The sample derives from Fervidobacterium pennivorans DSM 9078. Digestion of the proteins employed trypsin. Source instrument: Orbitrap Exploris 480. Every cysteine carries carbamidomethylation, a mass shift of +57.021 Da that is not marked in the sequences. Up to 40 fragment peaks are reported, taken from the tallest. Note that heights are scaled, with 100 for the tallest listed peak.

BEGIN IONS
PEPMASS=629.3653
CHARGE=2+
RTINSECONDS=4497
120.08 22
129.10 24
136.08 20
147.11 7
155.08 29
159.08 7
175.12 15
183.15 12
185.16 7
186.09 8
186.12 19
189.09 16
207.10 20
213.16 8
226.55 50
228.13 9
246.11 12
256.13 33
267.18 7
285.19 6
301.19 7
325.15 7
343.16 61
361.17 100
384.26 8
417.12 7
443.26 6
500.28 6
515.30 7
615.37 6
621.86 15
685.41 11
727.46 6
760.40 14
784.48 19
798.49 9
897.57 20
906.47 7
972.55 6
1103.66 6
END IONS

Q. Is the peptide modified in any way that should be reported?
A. Modifications to report: none.

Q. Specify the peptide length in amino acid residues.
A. 13 residues.

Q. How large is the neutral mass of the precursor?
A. 1256.716 Da. Working: subtract the proton mass 1.00728 from the m/z, then multiply by 2.

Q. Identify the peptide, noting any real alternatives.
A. GKVVMLVGIPGTS
Chance of being right: 99%

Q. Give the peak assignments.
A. y2 at 207.10; y4 at 361.17; b2 at 186.12; b3 at 285.19; b4 at 384.26; b5 at 515.30; b7 at 727.46; b8 at 784.48; y2-H2O at 189.09; y3-H2O at 246.11; y4-H2O at 343.16; b3-H2O at 267.18; int(PG) at 155.08; int(GT) at 159.08; int(LV-CO) at 185.16; int(LV) at 213.16; int(PGT) at 256.13

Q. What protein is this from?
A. Monosaccharide ABC transporter substrate-binding protein, CUT2 family (Ferpe_0154, H9U9W4), residues 142 to 154.